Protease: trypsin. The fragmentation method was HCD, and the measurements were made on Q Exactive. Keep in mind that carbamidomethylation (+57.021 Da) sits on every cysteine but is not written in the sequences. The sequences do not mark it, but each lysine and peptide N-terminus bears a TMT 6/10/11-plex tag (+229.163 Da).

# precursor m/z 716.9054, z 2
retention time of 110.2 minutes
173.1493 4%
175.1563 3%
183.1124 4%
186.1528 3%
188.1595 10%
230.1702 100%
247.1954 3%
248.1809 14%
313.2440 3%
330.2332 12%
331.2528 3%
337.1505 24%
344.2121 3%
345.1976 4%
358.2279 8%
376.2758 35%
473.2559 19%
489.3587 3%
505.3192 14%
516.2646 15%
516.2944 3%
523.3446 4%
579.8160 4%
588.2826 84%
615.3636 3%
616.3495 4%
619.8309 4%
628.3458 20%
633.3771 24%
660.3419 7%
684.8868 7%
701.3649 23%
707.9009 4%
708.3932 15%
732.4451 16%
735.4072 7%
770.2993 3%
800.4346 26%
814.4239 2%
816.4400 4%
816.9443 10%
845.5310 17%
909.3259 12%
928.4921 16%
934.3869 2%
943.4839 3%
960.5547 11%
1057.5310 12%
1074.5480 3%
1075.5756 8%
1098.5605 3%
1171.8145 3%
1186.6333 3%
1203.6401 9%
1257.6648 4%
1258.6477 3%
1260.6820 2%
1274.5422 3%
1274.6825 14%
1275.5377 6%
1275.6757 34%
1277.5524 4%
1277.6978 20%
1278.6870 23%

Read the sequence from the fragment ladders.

At charge 2+, a precursor m/z of 716.9054 gives a neutral mass of 1431.796 Da.

y-ion series, C-terminus onward, starting at 19.018 (water plus a proton):
y1 376.2758: +357.2580 = K(+229.16)
y2 505.3192: +129.0434 = E
y3 633.3771: +128.0579 = Q
y4 732.4451: +99.0680 = V
y5 845.5310: +113.0859 = L/I
y6 960.5547: +115.0237 = D
y7 1075.5756: +115.0209 = D
From the final y ion to the whole peptide (MH+): 357.23 = Q with the terminal +229.16

b series from the N-terminal end, starting value H+ (1.007):
b1 358.2279: +357.2206 = Q with the terminal +229.16
b2 473.2559: +115.0280 = D
b3 588.2826: +115.0267 = D
b4 701.3649: +113.0823 = L/I
b5 800.4346: +99.0697 = V
b6 928.4921: +128.0575 = Q
b7 1057.5310: +129.0389 = E
Final b -> MH+ less water: 357.26 = K(+229.16)

Spectrum assigned to QDDIVQEK (calc. 1431.798 Da). Note that the steps do not separate L from I.

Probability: 0.99
Peak assignments: 230.1702 [whole tag], 588.2826 [b3], 376.2758 [y1], 800.4346 [b5], 633.3771 [y3], 701.3649 [b4], 473.2559 [b2], 845.5310 [y5], 732.4451 [y4], 928.4921 [b6], 708.3932 [parent-NH3++], 505.3192 [y2], 1057.5310 [b7], 330.2332 [a1], 960.5547 [y6], 1075.5756 [y7], 358.2279 [b1], 616.3495 [y3-NH3], 707.9009 [parent-H2O++], 615.3636 [y3-H2O]